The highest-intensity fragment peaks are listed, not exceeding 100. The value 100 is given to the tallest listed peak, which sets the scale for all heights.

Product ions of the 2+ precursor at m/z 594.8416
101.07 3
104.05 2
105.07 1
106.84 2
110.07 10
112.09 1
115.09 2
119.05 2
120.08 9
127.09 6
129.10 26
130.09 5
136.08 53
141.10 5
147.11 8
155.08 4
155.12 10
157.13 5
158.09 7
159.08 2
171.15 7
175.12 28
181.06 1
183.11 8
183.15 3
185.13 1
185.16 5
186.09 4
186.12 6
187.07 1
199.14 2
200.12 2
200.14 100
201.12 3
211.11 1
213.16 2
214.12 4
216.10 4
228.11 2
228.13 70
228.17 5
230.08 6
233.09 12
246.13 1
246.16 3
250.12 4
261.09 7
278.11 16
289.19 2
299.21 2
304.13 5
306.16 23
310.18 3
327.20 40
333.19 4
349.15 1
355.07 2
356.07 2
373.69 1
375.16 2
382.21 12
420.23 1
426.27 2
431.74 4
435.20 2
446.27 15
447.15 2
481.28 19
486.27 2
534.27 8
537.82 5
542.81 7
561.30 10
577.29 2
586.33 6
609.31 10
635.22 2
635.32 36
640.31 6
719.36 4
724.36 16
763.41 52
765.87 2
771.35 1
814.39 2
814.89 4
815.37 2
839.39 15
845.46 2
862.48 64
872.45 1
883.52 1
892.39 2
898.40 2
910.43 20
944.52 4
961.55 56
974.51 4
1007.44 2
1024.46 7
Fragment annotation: 175.12 is y1 +R, 306.16 is y2 +M, 435.20 is y3 +E, 534.27 is y4 +V, 635.32 is y5 +T, 763.41 is y6 +K, 382.21 is y6^2+, 862.48 is y7 +V, 431.74 is y7^2+, 961.55 is y8 +V, 481.28 is y8^2+, 537.82 is y9^2+ +I, 228.13 is b2 +NI, 327.20 is b3 +V, 426.27 is b4 +V, 883.52 is b8, 158.09 is y1-NH3, 373.69 is y6-NH3^2+, 845.46 is y7-NH3, 944.52 is y8-NH3, 211.11 is b2-NH3, 310.18 is b3-NH3, 200.14 is a2, 299.21 is a3, 586.33 is precursor-NH3^2+, 171.15 is internal VV-CO, 183.11 is internal TV-H2O, 185.16 is internal IV-CO, 199.14 is internal VV, 201.12 is internal TV, 213.16 is internal IV, 228.17 is internal VK, 104.05 is M immonium, 112.09 is R-NH3 immonium
Top hit: NIVVKTVEMR - near certain
Chemical formula: C51H93N15O15S
Mass error: -0.8 ppm
Share of listed intensity explained: 60%
Backbone bonds with an ion: 9 of 9
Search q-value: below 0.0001
Protein: Glial fibrillary acidic protein (GFAP, P14136)
Location: 407-416
Species: Homo sapiens
Observed mass: 1187.669 Da
Order not shown by the fragments: none
Likely interfering peptide: YNADYDLSAR (2+, m/z 594.27): 246.16 is y2, 278.11 is b2, 333.19 is y3, 349.15 is b3, 446.27 is y4, 561.30 is y5, 724.36 is y6, 839.39 is y7, 910.43 is y8

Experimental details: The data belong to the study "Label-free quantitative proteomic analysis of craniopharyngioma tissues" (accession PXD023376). Sample source (organism): Homo sapiens. Conditions of this sample: material: tumor tissue; clinical group: adamantinomatous craniopharyngioma. Peptides were produced with trypsin as the protease. Recorded with HCD fragmentation (instrument: Q Exactive Plus).